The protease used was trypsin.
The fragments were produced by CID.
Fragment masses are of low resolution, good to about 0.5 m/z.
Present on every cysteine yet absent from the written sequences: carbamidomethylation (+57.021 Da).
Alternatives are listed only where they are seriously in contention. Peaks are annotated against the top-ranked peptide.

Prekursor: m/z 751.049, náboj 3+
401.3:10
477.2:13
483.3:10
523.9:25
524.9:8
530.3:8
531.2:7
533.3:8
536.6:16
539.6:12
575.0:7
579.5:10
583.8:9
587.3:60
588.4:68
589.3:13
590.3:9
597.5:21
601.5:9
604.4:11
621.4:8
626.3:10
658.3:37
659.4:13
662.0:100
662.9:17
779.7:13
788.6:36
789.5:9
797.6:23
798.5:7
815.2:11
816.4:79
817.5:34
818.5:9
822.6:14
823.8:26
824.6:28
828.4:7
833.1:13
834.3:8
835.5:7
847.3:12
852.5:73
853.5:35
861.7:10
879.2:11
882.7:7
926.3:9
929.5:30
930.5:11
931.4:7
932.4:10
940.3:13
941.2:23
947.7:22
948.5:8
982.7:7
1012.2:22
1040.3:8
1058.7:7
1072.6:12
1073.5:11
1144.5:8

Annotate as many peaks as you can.
  401.3 y3+
  477.2 b4-H2O+
  530.3 y4+
  587.3 y5+
  588.4 b10-H2O++
  597.5 b10++
  658.3 y6+
  659.4 y6+ isotope
  662.0 b11++
  788.6 b14-H2O++
  797.6 b14++
  816.4 y8+
  817.5 y8+ isotope
  822.6 y15++
  833.1 b15++
  852.5 b16-H2O++
  861.7 b16++
  879.2 y16++
  926.3 b17++
  929.5 y9+
  930.5 y9+ isotope
  932.4 b8-H2O+
  947.7 y17++
  982.7 b18++
  1012.2 y18++
  1058.7 y10+

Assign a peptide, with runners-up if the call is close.
1. EVEHLRGENEELASAGEIIR	99%